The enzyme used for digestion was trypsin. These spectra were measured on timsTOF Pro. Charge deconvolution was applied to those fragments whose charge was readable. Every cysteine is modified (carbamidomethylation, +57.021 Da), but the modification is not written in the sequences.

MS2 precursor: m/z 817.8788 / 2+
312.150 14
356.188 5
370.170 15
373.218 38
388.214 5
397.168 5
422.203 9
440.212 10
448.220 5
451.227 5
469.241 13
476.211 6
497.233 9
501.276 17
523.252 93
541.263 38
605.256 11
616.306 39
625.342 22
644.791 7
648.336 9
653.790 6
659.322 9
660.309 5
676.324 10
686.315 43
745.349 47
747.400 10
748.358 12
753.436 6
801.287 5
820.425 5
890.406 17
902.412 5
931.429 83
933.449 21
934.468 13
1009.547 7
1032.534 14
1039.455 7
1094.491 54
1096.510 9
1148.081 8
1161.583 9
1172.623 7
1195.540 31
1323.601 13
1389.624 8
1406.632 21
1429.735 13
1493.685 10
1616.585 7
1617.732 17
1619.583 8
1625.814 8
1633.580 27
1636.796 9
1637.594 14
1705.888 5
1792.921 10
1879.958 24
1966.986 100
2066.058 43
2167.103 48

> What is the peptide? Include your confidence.
[Gln->pyro-Glu]-QVTQTYWEDQPTR
Reliability: confident, 99%

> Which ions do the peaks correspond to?
373.218 y3, 422.203 b4-H2O, 440.212 b4, 501.276 y4, 523.252 b5-H2O, 541.263 b5, 616.306 y5, 653.790 y10-NH3²⁺, 686.315 b6-H2O, 745.349 y6, 890.406 b7, 931.429 y7, 1094.491 y8, 1195.540 y9, 1323.601 y10, 1406.632 y11-H2O

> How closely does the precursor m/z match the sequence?
The calculated m/z is 817.8759, so the error is +3.5 ppm.

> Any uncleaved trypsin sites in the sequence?
None.

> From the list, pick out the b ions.
b4, b5 and b7.

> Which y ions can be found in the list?
y3, y4, y5, y6, y7, y8, y9 and y10.